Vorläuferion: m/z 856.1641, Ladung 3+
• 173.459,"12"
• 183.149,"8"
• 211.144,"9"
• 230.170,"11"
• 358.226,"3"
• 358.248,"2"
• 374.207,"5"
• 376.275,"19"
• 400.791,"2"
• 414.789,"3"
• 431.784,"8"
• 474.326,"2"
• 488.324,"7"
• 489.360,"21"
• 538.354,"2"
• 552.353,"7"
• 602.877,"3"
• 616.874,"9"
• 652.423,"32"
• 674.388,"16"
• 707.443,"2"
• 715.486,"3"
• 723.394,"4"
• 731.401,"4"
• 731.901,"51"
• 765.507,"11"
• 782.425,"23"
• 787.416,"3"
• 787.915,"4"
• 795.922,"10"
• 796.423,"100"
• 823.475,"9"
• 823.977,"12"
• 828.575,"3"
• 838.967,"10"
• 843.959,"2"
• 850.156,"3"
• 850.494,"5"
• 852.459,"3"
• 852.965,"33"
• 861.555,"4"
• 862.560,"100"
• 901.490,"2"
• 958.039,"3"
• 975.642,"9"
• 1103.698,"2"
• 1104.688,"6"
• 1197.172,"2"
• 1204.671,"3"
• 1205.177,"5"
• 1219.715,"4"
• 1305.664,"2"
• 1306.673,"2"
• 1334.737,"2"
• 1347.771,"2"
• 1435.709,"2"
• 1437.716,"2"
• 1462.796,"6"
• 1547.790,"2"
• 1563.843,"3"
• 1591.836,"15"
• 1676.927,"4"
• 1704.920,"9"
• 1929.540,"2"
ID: [TMT6plex]-QK[TMT6plex]LFQEDDEIPLYLK[TMT6plex], probability 0.99
Chemical formula: C111[13C]12H195N22[15N]3O33
Monoisotopic mass: 2565.4663 Da
Precursor error: +1.6 ppm
Source protein: Cytochrome c oxidase subunit 7A2, mitochondrial (COX7A2, P14406)
Species: Homo sapiens
Neutral mass: 2565.470 Da
Assignments:
- b(9)++, 796.423
- y(5)+, 862.560
- b(8)++, 731.901
- b(10)++, 852.965
- y(3)+, 652.423
- y(2)+, 489.360
- y(1)+, 376.275
- b(7)++, 674.388
- b(9)+, 1591.836
- tag ion, 230.170
- y(4)+, 765.507
- IP internal, 211.144
- b(10)+, 1704.920
- b(6)++, 616.874
- b(4)+, 975.642
- IP-CO internal, 183.149
- y(5)++, 431.784
- b(4)++, 488.324
- b(5)++, 552.353
- b(8)+, 1462.796
- y(7)+, 1104.688
- PLY internal, 374.207
- precursor-NH3+++, 850.494
- y(8)+, 1219.715
- b(9)-NH3++, 787.915
- a(10)+, 1676.927
- b(8)-NH3++, 723.394
- b(12)++, 958.039
- b(9)-H2O++, 787.416
- b(2)+, 715.486
- b(3)+, 828.575
- a(9)+, 1563.843
- precursor-H2O+++, 850.156
- b(1)+, 358.226
- b(3)++, 414.789
- b(10)-H2O++, 843.959
- b(11)++, 901.490
- b(5)+, 1103.698
- y(9)+, 1334.737
- b(2)++, 358.248
- b(7)+, 1347.771

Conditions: Derived from Homo sapiens. Cleavage enzyme: trypsin. Instrument: Orbitrap Fusion, HCD.